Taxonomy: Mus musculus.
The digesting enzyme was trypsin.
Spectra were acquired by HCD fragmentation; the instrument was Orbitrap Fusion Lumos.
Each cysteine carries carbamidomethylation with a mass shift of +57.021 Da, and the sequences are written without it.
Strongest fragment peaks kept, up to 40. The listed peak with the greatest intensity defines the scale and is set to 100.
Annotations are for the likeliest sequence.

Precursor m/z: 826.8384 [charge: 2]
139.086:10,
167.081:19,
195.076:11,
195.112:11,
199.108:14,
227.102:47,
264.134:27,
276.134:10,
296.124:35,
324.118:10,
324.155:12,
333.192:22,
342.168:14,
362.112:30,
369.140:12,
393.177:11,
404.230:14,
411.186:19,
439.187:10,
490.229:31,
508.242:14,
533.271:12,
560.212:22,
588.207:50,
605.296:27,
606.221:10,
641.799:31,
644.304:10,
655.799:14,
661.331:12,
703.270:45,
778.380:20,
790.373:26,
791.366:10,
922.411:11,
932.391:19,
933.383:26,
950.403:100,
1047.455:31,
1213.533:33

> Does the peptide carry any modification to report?
Yes, namely phosphorylation on S10.

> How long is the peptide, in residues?
Length: 13 residues.

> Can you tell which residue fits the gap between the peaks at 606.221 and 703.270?
The two peaks differ by 97.049; this matches proline (P), residue mass 97.053.

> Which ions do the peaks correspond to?
int. PP 195.112, y(2)-H2O+ 227.102, int. FQ 276.134, y(3)-H2O+ 324.155, y(3)+ 342.168, int. PPS(+79.97) 362.112, b(3)+ 404.230, y(4)-H3PO4+ 411.186, y(5)-H3PO4+ 508.242, b(4)+ 533.271, y(5)-H2O+ 588.207, y(6)-H3PO4+ 605.296, y(5)+ 606.221, b(5)-NH3+ 644.304, b(11)-H3PO4++ 655.799, b(5)+ 661.331, y(6)+ 703.270, b(6)+ 790.373, a(7)+ 922.411, b(7)-H2O+ 932.391, b(7)-NH3+ 933.383, b(7)+ 950.403, b(8)+ 1047.455, b(10)-H3PO4+ 1213.533

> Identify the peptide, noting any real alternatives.
KFQEQECPPS(+79.97)PEP, probability 99%

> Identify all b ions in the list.
b3, b4, b5, b6, b7 and b8.